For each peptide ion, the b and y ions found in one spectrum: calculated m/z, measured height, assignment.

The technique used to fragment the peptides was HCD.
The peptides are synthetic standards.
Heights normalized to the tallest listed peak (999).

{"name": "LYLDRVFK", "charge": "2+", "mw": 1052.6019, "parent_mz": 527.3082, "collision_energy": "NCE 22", "mz": [777.462, 277.155, 470.766, 147.113, 549.351, 907.504, 664.378, 389.235, 505.266, 760.435, 294.181, 940.525, 390.239, 454.255, 661.367, 380.721, 393.250], "rel_int": [999, 819, 519, 410, 370, 360, 260, 240, 230, 220, 210, 170, 80, 40, 30, 20, 20], "annotation": ["y6", "b2", "y7 2+", "y1", "y4", "b7", "y5", "y6 2+", "b4", "b6", "y2", "y7", "b3", "b7 2+", "b5", "b6 2+", "y3"]}

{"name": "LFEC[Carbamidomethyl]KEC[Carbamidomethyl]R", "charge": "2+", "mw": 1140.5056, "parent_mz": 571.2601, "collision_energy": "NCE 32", "mz": [881.360, 514.718, 752.318, 261.160, 335.150, 464.192, 441.184, 592.287, 376.663, 1028.429, 175.119, 390.202, 807.371], "rel_int": [999, 749, 709, 450, 380, 350, 290, 280, 250, 170, 160, 90, 40], "annotation": ["y6", "y7 2+", "y5", "b2", "y2", "y3", "y6 2+", "y4", "y5 2+", "y7", "y1", "b3", "b6"]}

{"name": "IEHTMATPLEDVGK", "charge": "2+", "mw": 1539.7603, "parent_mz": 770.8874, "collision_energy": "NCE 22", "mz": [649.824, 858.457, 929.494, 380.193, 481.241, 612.281, 683.318, 757.409, 784.366, 1060.534, 1161.582, 204.134], "rel_int": [999, 300, 300, 200, 200, 200, 200, 200, 200, 200, 200, 100], "annotation": ["y12 2+", "y8", "y9", "b3", "b4", "b5", "b6", "y7", "b7", "y10", "y11", "y2"]}

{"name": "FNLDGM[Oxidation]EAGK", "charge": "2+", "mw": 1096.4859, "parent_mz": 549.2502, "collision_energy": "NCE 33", "mz": [723.298, 262.119, 836.382, 608.271, 147.113, 204.134, 275.171, 950.425, 404.214, 418.695, 551.249, 375.203], "rel_int": [999, 979, 529, 290, 200, 170, 170, 140, 110, 50, 40, 30], "annotation": ["y7", "b2", "y8", "y6", "y1", "y2", "y3", "y9", "y4", "y8 2+", "y5", "b3"]}

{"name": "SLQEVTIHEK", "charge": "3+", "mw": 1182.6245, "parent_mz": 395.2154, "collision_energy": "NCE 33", "mz": [413.214, 627.346, 201.123, 147.113, 526.298, 726.414, 276.155, 314.177, 855.457, 363.711, 207.111, 458.225, 263.653, 329.182], "rel_int": [999, 759, 460, 380, 320, 290, 280, 120, 70, 60, 40, 40, 30, 30], "annotation": ["y3", "y5", "b2", "y1", "y4", "y6", "y2", "y5 2+", "y7", "y6 2+", "y3 2+", "b4", "y4 2+", "b3"]}

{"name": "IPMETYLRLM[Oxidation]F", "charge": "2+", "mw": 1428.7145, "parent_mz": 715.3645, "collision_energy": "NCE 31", "mz": [658.823, 1088.544, 1219.585, 959.502, 211.144, 858.454, 695.391, 582.307, 1316.638, 1117.607, 471.227, 313.122, 342.185, 632.825, 1004.523, 426.206, 502.765, 735.338, 166.086, 559.307, 572.275, 610.296, 544.776], "rel_int": [999, 380, 330, 300, 190, 170, 150, 110, 110, 100, 80, 50, 50, 40, 40, 30, 30, 30, 20, 20, 20, 20, 10], "annotation": ["y10 2+", "y8", "y9", "y7", "b2", "y6", "y5", "y4", "y10", "b9", "b4", "y2", "b3", "b10 2+", "b8", "y3", "b8 2+", "b6", "y1", "b9 2+", "b5", "y9 2+", "y8 2+"]}